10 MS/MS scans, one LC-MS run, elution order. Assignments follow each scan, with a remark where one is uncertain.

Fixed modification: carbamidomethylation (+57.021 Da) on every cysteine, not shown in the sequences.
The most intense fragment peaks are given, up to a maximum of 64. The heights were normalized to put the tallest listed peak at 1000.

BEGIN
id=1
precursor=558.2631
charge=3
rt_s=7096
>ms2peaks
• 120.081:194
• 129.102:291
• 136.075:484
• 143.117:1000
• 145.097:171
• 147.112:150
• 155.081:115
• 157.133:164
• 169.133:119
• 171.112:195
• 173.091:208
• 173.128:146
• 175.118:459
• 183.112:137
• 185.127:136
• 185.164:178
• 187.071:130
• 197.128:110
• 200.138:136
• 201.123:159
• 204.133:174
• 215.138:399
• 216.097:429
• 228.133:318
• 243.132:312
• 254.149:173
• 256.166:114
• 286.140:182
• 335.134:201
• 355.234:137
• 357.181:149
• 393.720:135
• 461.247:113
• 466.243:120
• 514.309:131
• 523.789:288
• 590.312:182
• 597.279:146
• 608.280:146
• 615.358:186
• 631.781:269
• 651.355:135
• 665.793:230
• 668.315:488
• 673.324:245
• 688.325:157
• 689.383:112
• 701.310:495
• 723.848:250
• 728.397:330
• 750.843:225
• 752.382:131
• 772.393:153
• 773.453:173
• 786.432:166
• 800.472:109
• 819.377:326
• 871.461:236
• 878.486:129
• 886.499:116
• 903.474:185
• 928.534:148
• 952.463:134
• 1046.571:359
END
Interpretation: ATVADATSHPNWSMGK, fairly high, 90%
Intensity explained: 19%
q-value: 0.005
Neutral mass: 1671.767 Da
Ions assigned: 701.310 = y13 2+, 819.377 = y7, 129.102 = y1-H2O, 665.793 = y12 2+, 750.843 = y14 2+, 173.091 = b2, 204.133 = y2, 254.149 = b3-H2O, 145.097 = a2, 147.112 = y1, 608.280 = y5, 155.081 = b2-H2O

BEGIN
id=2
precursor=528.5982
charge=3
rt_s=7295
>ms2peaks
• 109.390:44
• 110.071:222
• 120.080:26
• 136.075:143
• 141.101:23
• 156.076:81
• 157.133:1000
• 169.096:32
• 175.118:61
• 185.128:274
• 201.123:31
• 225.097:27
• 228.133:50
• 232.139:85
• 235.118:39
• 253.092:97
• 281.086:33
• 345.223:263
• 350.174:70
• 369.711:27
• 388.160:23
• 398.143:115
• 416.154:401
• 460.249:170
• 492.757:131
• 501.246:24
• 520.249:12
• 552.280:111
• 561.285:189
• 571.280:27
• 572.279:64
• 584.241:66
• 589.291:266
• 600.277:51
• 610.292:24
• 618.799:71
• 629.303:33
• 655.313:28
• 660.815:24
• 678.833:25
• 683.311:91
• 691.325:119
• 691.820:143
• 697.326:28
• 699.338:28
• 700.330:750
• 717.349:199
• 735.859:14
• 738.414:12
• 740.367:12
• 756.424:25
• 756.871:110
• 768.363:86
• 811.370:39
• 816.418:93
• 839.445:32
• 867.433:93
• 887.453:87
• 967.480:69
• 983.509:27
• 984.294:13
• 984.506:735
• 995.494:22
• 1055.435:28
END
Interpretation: INVNCGSTHLEALR, fairly high, 90%
Intensity explained: 8%
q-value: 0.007
Neutral mass: 1582.773 Da
Ions assigned: 110.071 = imm(H), 584.241 = b5-NH3, 572.279 = y10 2+, 175.118 = y1, 228.133 = b2, 629.303 = y11 2+, 369.711 = y6 2+, 983.509 = y9, 678.833 = y12 2+, 735.859 = y13 2+, 738.414 = y6

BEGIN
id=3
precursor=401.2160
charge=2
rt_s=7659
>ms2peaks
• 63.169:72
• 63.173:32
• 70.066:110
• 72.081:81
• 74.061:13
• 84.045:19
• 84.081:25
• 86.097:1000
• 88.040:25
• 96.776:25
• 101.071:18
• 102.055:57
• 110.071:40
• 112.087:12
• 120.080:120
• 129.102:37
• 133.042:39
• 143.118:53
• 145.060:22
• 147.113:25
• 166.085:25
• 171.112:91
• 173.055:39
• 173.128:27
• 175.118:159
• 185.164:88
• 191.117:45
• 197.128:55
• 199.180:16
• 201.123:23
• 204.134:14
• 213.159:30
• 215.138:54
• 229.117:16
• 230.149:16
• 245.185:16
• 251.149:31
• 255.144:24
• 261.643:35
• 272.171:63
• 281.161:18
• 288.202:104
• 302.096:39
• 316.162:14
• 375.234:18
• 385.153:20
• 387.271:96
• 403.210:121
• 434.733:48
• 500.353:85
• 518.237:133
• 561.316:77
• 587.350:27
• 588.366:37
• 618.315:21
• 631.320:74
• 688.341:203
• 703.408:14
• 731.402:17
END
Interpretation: LGLDMPR, high, 99%
Intensity explained: 55%
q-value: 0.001
Neutral mass: 800.417 Da
Ions assigned: 86.097 = imm(L/I), 688.341 = y6, 175.118 = y1, 518.237 = y4, 403.210 = y3, 70.066 = imm(P), 171.112 = b2, 631.320 = y5, 272.171 = y2, 143.118 = a2, 88.040 = imm(D), 255.144 = y2-NH3, 201.123 = int LD-CO, 229.117 = int LD, 316.162 = y5 2+, 112.087 = imm(R-NH3)

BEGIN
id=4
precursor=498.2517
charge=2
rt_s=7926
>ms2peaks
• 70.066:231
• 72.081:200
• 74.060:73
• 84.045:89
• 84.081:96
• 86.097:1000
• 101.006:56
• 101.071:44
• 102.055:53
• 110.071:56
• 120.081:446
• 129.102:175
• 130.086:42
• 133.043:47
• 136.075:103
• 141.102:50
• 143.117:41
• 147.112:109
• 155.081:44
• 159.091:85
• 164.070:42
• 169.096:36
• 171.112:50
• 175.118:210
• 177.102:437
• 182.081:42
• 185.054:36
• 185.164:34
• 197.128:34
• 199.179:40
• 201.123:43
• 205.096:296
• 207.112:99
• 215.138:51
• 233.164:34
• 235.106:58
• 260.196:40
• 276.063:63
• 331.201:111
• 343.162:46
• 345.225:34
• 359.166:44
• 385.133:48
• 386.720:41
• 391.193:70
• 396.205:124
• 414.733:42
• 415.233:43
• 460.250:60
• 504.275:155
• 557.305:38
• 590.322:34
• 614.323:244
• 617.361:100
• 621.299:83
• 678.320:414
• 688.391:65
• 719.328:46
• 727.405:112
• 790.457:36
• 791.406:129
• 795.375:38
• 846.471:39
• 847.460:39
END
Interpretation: GFLGGM(+15.99)LER, fairly high, 95%
Intensity explained: 54%
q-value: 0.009
Neutral mass: 994.489 Da
Ions assigned: 86.097 = imm(L/I), 120.081 = imm(F), 177.102 = a2, 678.320 = y6, 205.096 = b2, 614.323 = y6-CH4SO, 175.118 = y1, 791.406 = y7, 396.205 = y7 2+, 727.405 = y7-CH4SO, 84.045 = imm(E-H2O), 621.299 = y5, 102.055 = imm(E), 171.112 = int LG, 143.117 = int LG-CO, 557.305 = y5-CH4SO

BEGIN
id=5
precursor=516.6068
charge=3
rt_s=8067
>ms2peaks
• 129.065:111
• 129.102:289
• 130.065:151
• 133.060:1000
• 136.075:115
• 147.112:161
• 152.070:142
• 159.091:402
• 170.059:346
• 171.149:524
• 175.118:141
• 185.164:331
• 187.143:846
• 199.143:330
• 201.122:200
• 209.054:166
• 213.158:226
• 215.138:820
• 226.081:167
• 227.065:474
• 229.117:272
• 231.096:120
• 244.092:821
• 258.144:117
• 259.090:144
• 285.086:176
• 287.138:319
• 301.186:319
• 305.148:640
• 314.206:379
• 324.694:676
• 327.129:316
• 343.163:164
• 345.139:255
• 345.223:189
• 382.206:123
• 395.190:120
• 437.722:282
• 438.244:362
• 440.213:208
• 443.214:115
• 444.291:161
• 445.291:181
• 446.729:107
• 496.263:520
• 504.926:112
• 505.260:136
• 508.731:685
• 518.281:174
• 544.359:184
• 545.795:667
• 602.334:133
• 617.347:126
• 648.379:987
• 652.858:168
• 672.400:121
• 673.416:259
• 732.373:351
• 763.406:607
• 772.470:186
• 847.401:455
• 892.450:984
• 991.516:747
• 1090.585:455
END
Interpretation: DQTIVVEDPIHGPK, high, 99%
Intensity explained: 64%
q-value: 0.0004
Neutral mass: 1546.799 Da
Ions assigned: 648.379 = y6, 892.450 = y8, 187.143 = int TI-CO, 244.092 = b2, 215.138 = int TI, 991.516 = y9, 324.694 = y6 2+, 545.795 = y10 2+, 763.406 = y7, 171.149 = int VV-CO, 496.263 = y9 2+, 227.065 = b2-NH3, 1090.585 = y10, 314.206 = int TIV, 438.244 = y4, 185.164 = int IV-CO, 199.143 = int VV, 301.186 = y3, 327.129 = b3-H2O, 129.102 = y1-H2O, 437.722 = y8-H2O 2+, 229.117 = int VE, 345.139 = b3, 213.158 = int IV, 440.213 = b4-H2O, 201.122 = int VE-CO, 652.858 = y12 2+, 226.081 = b2-H2O, 147.112 = y1, 602.334 = y11 2+, 382.206 = y7 2+, 443.214 = int VVED, 446.729 = y8 2+

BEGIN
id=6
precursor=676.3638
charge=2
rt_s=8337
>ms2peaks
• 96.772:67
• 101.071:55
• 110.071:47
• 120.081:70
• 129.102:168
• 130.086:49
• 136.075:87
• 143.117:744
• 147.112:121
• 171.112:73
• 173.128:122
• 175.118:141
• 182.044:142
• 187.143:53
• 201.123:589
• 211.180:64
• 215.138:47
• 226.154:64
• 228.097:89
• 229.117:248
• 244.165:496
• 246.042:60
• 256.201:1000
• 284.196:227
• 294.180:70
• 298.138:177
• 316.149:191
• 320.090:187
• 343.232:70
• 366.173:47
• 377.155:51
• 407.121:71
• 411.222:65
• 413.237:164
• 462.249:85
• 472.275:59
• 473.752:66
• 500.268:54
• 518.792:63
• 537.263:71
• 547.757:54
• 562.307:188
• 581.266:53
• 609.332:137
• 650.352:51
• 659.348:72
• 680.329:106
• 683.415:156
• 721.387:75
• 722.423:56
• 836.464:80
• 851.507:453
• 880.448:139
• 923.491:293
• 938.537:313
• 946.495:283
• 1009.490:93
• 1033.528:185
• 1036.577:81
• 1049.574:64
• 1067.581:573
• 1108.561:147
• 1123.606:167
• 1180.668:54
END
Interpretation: DLSLSNIHEVPK, high, 99%
Intensity explained: 38%
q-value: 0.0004
Neutral mass: 1350.713 Da
Ions assigned: 201.123 = a2, 244.165 = y2, 923.491 = y8, 229.117 = b2, 316.149 = b3, 562.307 = y10 2+, 298.138 = b3-H2O, 129.102 = y1-H2O, 1123.606 = y10, 1108.561 = b10, 880.448 = b8, 609.332 = y5, 147.112 = y1, 1009.490 = b9, 462.249 = y8 2+, 1036.577 = y9, 836.464 = y7, 343.232 = y3, 411.222 = b4-H2O, 226.154 = y2-H2O, 518.792 = y9 2+, 472.275 = y4, 722.423 = y6, 130.086 = y1-NH3, 366.173 = int HEV, 110.071 = imm(H)

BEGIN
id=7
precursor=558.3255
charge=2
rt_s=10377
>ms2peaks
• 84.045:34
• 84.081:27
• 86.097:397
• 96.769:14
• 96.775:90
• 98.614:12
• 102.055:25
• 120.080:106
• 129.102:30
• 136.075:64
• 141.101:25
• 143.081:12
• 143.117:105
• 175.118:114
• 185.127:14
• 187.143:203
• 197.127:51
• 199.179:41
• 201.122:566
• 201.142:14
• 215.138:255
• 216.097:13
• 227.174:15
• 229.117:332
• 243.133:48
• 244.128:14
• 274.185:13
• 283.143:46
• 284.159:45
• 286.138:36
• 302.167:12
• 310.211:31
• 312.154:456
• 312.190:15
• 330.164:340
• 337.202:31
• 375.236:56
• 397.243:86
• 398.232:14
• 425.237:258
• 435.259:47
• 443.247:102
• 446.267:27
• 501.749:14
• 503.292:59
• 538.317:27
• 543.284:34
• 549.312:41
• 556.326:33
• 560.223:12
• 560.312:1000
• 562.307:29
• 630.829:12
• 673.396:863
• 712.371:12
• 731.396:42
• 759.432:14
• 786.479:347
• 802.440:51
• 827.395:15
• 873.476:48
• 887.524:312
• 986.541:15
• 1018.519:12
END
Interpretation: DLTLLGQTVR, high, 99%
Intensity explained: 84%
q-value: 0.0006
Neutral mass: 1114.636 Da
Ions assigned: 560.312 = y5, 673.396 = y6, 201.122 = a2, 312.154 = b3-H2O, 86.097 = imm(L/I), 786.479 = y7, 330.164 = b3, 229.117 = b2, 887.524 = y8, 425.237 = b4-H2O, 215.138 = int LT, 187.143 = int LT-CO, 175.118 = y1, 443.247 = b4, 503.292 = y4, 375.236 = y3, 197.127 = int LT-H2O, 435.259 = y8-H2O 2+, 549.312 = prec-H2O 2+, 199.179 = int LL-CO, 84.045 = imm(Q-NH3), 543.284 = y5-NH3, 556.326 = b5, 337.202 = y6 2+, 538.317 = b5-H2O, 227.174 = int LL, 274.185 = y2, 302.167 = a3

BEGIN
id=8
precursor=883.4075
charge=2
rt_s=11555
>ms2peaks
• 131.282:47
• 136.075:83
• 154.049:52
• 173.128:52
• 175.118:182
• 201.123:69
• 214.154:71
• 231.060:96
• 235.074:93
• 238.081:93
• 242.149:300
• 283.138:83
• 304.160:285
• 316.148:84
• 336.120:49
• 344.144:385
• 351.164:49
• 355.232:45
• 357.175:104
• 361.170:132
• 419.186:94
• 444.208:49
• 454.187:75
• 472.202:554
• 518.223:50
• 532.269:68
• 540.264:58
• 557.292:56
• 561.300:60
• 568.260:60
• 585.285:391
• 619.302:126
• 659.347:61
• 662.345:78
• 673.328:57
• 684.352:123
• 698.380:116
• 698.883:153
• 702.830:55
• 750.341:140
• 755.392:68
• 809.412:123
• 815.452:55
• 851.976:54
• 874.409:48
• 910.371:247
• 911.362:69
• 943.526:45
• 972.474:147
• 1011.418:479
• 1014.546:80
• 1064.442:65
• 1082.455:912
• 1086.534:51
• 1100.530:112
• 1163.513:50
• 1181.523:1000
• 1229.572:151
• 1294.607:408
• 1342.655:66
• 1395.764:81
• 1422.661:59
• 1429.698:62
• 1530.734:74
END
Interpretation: DDLQIVATCMSLDER, high, 99%
Intensity explained: 73%
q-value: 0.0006
Neutral mass: 1764.800 Da
Ions assigned: 1181.523 = y10, 1082.455 = y9, 472.202 = b4, 1011.418 = y8, 1294.607 = y11, 585.285 = b5, 344.144 = b3, 242.149 = int LQ, 304.160 = y2, 910.371 = y7, 175.118 = y1, 750.341 = y6, 619.302 = y5, 684.352 = b6, 357.175 = int DLQ, 231.060 = b2, 419.186 = y3, 316.148 = a3, 454.187 = b4-H2O, 214.154 = int LQ-CO, 201.123 = int SL, 532.269 = y4, 755.392 = b7, 1064.442 = y9-H2O, 568.260 = b5-NH3, 1422.661 = y12, 557.292 = a5, 702.830 = y12-H2O 2+, 173.128 = int SL-CO, 1163.513 = y10-H2O, 444.208 = a4, 355.232 = int LQI

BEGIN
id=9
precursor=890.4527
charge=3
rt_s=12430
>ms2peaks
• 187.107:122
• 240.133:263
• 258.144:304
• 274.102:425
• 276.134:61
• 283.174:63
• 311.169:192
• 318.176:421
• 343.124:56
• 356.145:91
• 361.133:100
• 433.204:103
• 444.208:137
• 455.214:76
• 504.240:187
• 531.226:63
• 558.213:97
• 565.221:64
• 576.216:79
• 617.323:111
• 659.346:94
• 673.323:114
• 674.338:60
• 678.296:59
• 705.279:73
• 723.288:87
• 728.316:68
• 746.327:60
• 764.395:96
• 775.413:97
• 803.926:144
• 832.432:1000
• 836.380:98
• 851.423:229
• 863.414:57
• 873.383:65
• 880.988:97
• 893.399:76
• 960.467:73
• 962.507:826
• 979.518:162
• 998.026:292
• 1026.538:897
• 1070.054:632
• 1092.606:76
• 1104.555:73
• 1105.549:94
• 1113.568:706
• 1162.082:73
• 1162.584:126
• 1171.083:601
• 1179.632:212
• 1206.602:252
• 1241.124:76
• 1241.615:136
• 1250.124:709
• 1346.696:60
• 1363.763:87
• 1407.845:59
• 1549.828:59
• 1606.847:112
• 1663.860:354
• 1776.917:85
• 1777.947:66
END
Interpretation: AVSADSSGAFIGGGELASLKSFIADGNK, high, 99%
Intensity explained: 85%
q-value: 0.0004
Neutral mass: 2668.336 Da
Ions assigned: 832.432 = y17 2+, 1026.538 = y21 2+, 962.507 = y19 2+, 1250.124 = y26 2+, 1113.568 = y23 2+, 1070.054 = y22 2+, 1171.083 = y24 2+, 274.102 = int SAD, 318.176 = y3, 1663.860 = y17, 258.144 = b3, 998.026 = y20 2+, 240.133 = b3-H2O, 1206.602 = y25 2+, 851.423 = y8, 1179.632 = y11, 311.169 = b4-H2O, 504.240 = y5, 979.518 = y9, 803.926 = y16 2+, 444.208 = b5, 1241.615 = y26-NH3 2+, 1162.584 = y24-H2O 2+ isotope, 187.107 = int VS, 1606.847 = y16, 617.323 = y6, 433.204 = y4, 361.133 = int SADS, 775.413 = y15 2+, 764.395 = y7, 1363.763 = y13, 1092.606 = y10, 1241.124 = y26-H2O 2+, 893.399 = b10, 1104.555 = y23-H2O 2+, 1162.082 = y24-H2O 2+, 728.316 = b9-H2O, 276.134 = int GAF, 746.327 = b9, 1549.828 = y15

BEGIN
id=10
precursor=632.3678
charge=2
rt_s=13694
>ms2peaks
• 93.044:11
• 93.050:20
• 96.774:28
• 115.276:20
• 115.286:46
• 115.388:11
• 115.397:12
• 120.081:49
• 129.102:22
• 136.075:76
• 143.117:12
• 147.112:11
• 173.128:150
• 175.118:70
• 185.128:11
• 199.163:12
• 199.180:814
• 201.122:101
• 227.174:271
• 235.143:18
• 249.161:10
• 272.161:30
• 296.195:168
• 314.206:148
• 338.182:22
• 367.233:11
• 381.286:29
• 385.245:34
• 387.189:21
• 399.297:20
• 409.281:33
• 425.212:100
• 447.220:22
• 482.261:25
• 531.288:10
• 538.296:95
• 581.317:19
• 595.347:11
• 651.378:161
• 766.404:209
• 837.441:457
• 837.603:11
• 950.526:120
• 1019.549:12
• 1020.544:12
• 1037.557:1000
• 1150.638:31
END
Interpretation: LISIADLISYR, low, 50%; alternatively IISIADLISYR, low, 50%
The I/L forms fit the peaks equally well.
Neutral mass: 1262.721 Da
Ions assigned (best match): 1037.557 = y9, 199.180 = a2, 837.441 = y7, 227.174 = b2, 766.404 = y6, 296.195 = b3-H2O, 651.378 = y5, 173.128 = int IS-CO, 314.206 = b3, 950.526 = y8, 201.122 = int IS, 425.212 = y3, 538.296 = y4, 136.075 = imm(Y), 175.118 = y1, 385.245 = int ISIA, 409.281 = b4-H2O, 1150.638 = y10, 272.161 = int SIA, 338.182 = y2, 387.189 = int SIAD, 1020.544 = y9-H2O isotope, 1019.549 = y9-H2O, 185.128 = int IA, 595.347 = b6-H2O

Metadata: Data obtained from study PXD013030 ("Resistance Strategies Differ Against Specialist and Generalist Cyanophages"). Recorded for this sample: organism: Synechococcus; treatment: cyanophage infection. The proteins were cleaved with trypsin. Fragmentation by HCD; spectra measured on Q Exactive.